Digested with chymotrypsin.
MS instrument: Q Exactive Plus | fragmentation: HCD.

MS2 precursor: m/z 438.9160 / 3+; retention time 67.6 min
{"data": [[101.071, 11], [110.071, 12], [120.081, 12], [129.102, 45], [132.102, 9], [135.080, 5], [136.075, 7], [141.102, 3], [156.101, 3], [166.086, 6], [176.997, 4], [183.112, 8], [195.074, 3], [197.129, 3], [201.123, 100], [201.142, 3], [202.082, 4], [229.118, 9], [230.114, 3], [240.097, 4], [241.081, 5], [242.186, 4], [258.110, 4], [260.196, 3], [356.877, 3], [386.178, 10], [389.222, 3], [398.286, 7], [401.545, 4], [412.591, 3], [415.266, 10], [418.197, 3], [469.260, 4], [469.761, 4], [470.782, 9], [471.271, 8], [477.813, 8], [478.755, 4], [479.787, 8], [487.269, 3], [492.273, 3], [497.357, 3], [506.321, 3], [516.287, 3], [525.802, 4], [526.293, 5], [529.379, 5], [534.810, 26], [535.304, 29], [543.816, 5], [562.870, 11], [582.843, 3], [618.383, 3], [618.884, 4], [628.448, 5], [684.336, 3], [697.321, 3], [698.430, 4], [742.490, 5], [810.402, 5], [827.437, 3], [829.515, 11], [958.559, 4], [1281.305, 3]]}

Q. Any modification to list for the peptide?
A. No, nothing to report.

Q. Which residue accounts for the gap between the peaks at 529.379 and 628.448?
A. For a gap of 99.069, the match is valine (V), with residue mass 99.068.

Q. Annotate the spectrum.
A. 101.07 [imm(Q)], 132.10 [y1], 201.12 [a2], 202.08 [internal-SN], 229.12 [b2], 230.11 [internal-QE-CO], 240.10 [internal-QE-H2O], 242.19 [y2-H2O], 258.11 [internal-QE], 260.20 [y2], 398.29 [internal-RLK], 415.27 [y7^2], 470.78 [y8-H2O^2], 471.27 [y8-NH3^2], 479.79 [y8^2], 497.36 [internal-VRLK], 529.38 [y4], 534.81 [y9-H2O^2], 535.30 [y9-NH3^2], 543.82 [y9^2], 628.45 [y5], 742.49 [y6], 958.56 [y8]

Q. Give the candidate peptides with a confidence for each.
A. DLQESNVRLKL, probability 99%

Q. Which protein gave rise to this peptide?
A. Septin-6 (SEPTIN6, Q14141), residues 87 to 97.